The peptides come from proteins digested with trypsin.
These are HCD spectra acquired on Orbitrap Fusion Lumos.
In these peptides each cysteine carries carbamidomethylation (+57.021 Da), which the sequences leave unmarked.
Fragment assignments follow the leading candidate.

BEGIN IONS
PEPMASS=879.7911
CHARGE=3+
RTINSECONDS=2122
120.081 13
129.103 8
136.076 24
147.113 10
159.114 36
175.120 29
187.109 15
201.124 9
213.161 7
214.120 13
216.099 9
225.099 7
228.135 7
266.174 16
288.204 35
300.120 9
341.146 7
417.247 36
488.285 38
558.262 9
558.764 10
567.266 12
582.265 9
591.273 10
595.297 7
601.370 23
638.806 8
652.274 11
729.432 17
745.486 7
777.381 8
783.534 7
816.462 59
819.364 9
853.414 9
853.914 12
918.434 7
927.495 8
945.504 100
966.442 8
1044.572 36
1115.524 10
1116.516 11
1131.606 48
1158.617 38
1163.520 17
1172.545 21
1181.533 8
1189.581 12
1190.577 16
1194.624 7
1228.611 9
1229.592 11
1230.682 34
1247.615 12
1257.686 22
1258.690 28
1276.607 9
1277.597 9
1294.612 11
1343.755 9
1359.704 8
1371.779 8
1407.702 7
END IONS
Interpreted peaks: 175.120 -> y1+, 288.204 -> y2+, 417.247 -> y3+, 488.285 -> y4+, 601.370 -> y5+, 729.432 -> y6+, 816.462 -> y7+, 945.504 -> y8+, 1044.572 -> y9+, 1131.606 -> y10+, 1230.682 -> y11+, 1343.755 -> y12+, 652.274 -> b5+, 966.442 -> b8+, 1181.533 -> b10+, 1294.612 -> b11+, 1407.702 -> b12+, 927.495 -> y8-H2O+, 1163.520 -> b10-H2O+, 1276.607 -> b11-H2O+, 1277.597 -> b11-NH3+, 159.114 -> VS-CO internal, 187.109 -> VS internal, 201.124 -> LS internal, 213.161 -> IV internal, 216.099 -> SQ internal, 228.135 -> QV internal, 136.076 -> Imm-Y
First choice: YSCQLSQVQSLIVSVESQLAEIR
Assignment confidence: 99%
Other contenders: none close
Modified residues: only the fixed ones; Monoisotopic mass: 2636.3480 Da; Mass error: +1.3 ppm; Explained intensity: 61%; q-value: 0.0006; Residues the ladder does not order: Y1-L5, S6-V8, Q9-S10